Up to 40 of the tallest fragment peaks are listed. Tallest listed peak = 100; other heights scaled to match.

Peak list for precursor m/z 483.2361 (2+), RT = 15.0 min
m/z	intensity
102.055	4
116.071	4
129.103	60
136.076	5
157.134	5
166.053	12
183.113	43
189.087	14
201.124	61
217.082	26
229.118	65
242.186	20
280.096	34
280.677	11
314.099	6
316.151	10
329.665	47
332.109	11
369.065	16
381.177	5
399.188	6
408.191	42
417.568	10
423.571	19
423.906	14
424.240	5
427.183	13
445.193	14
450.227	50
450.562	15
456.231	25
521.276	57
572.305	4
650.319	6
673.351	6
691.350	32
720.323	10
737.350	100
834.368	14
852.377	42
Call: LDSELKNM(ox) 0.99
Modifications: oxidation on M8 | Calculated mass: 964.4535 Da | Precursor error: +4.2 ppm | Backbone bonds with an ion: 7 of 7 | Neutral mass: 964.458 Da | Order not fixed by the main ion series: none
Assigned peaks: immonium E (102.06) | y1 (166.05) | internal-SE-CO (189.09) | a2 (201.12) | internal-SE (217.08) | b2 (229.12) | internal-LK (242.19) | y2 (280.10) | internal-DSE-H2O (314.10) | b3 (316.15) | internal-DSE (332.11) | y3 (408.19) | b4-H2O (427.18) | b4 (445.19) | y4 (521.28) | y5 (650.32) | y6-CH4SO (673.35) | y6-NH3 (720.32) | y6 (737.35) | y7-H2O (834.37) | y7 (852.38)

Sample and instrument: Material from Homo sapiens was analysed. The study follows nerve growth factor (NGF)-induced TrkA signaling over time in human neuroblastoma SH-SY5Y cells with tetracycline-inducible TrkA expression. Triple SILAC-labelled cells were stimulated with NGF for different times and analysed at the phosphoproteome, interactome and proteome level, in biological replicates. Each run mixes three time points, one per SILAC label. The sample: strain: SH-SY5Y; material: cells; genotype: tetracycline-inducible TrkA expression, induced; treatment: NGF, unstimulated control (SILAC mix); method: Q Exactive, triple SILAC labelling; extract: phosphopeptides, SCX fractionation and TiO2 enrichment; silac time points: 0, 10, 45 min; fraction: SCX S13_S14. Fragmentation technique: HCD.